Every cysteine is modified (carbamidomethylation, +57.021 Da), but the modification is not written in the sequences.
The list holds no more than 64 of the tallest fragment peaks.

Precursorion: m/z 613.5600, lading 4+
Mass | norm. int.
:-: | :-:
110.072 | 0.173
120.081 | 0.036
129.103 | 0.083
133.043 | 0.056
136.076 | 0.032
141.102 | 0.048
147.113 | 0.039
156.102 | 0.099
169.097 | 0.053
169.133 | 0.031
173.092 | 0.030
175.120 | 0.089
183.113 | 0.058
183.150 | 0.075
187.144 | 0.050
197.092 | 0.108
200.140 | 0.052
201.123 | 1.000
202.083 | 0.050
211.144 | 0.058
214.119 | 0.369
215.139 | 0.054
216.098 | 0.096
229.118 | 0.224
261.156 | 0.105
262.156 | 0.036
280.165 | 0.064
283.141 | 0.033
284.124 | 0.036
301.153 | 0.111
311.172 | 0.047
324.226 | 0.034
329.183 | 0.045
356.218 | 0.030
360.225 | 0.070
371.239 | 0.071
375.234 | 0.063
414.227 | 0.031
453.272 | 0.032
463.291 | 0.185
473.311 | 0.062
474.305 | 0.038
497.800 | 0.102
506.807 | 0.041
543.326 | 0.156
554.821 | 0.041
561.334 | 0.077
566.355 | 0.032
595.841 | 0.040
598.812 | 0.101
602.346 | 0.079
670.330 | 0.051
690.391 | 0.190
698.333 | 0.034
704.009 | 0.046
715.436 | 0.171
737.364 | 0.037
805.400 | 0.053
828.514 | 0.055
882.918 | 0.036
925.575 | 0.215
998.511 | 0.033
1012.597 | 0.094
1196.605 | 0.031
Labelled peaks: 201.123 (a2), 229.118 (b2), 690.391 (y6), 110.072 (imm(H)), 543.326 (y5), 598.812 (y11^2), 216.098 (int TN), 175.120 (y1), 371.239 (y3), 215.139 (int LT), 169.097 (int AP), 670.330 (y18^3), 187.144 (int LT-28), 141.102 (int AP-28), 311.172 (int LTN-18), 704.009 (y19^3), 329.183 (int LTN), 737.364 (y13^2), 882.918 (y16-17^2), 120.081 (imm(F)), 998.511 (y9), 136.076 (imm(Y)), 414.227 (y7^2), 1196.605 (y11), 173.092 (int TA)
Peptide: DILTNIGNHYNPTNGHFTAPVR
Est. probability: 0.99
Modifications: none | Elemental formula: C108H163N33O33 | Theoretical neutral mass: 2450.2091 Da | Precursor mass error: +0.7 ppm | Matched intensity: 48% | Backbone bonds with an ion: 11 of 21 | Neutral mass: 2450.211 Da
Probably co-isolated: VNSPILEIVNK/2 at m/z 613.36, with 147.113 (y1), 214.119 (b2), 261.156 (y2), 360.225 (y3), 473.311 (y4), 602.346 (y5), 715.436 (y6), 828.514 (y7), 925.575 (y8), 1012.597 (y9)

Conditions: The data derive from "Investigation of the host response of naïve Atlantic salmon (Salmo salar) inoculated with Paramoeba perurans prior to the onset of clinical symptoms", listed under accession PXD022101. Source organism: Salmo salar. Serum diluted in Tris/SDS buffer, reduced with DTT, FASP clean-up, iodoacetamide alkylation, trypsin digestion, C18 StageTip desalting; 60 min C18 nanoLC gradient, Q Exactive data-dependent top-12 HCD, label-free. Experimental condition: material: blood serum. Digestion protease: trypsin. Which instrument and fragmentation? Q Exactive and HCD.